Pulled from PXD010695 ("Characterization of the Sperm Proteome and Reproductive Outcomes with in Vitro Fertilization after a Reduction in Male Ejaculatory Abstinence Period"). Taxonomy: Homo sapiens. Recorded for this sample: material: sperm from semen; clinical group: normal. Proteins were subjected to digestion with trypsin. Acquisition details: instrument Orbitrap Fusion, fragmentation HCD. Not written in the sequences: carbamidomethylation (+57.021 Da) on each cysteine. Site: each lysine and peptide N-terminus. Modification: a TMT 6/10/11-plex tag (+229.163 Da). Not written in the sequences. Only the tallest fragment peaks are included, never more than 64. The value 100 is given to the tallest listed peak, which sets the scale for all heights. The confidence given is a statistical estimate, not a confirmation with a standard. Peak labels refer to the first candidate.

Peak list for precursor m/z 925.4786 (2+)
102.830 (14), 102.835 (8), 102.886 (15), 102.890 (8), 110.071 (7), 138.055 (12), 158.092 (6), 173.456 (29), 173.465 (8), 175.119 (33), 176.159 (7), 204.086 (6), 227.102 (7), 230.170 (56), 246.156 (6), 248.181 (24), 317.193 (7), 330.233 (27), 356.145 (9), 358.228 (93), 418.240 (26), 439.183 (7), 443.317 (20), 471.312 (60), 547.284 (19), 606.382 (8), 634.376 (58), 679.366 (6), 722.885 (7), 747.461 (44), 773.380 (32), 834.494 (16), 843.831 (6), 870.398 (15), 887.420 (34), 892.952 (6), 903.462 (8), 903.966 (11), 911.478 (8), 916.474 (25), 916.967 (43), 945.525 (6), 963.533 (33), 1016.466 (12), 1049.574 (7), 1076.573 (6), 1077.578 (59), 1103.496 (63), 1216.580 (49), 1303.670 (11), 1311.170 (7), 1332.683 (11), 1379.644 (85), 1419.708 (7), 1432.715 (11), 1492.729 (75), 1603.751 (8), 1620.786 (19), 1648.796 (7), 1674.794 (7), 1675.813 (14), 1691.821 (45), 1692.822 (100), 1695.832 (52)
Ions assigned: b1 (358.228); y12 (1379.644); y13 (1492.729); y10 (1103.496); b2 (471.312); b7 (1077.578); b3 (634.376); whole tag (230.170); y11 (1216.580); b4 (747.461); precursor-NH3^2 (916.967); y8 (887.420); b6 (963.533); y1 (175.119); y7 (773.380); a1 (330.233); y4 (418.240); precursor-H2O^2 (916.474); a2 (443.317); y5 (547.284); b5 (834.494); y8-NH3 (870.398); y9 (1016.466); b9 (1303.670); b10 (1432.715); internal PEE (356.145); a3 (606.382); y3 (317.193); internal PE (227.102); b6-H2O (945.525); y2 (246.156); y1-NH3 (158.092)
Putative peptide: QIYLSENPEETAAR 99%
Modified residues: only the fixed ones
Formula: C77[13C]4H129N20[15N]O28
Calculated monoisotopic mass: 1848.9420 Da
Intensity explained: 69%
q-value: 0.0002
Species: Homo sapiens
Order taken from the database: P8-E9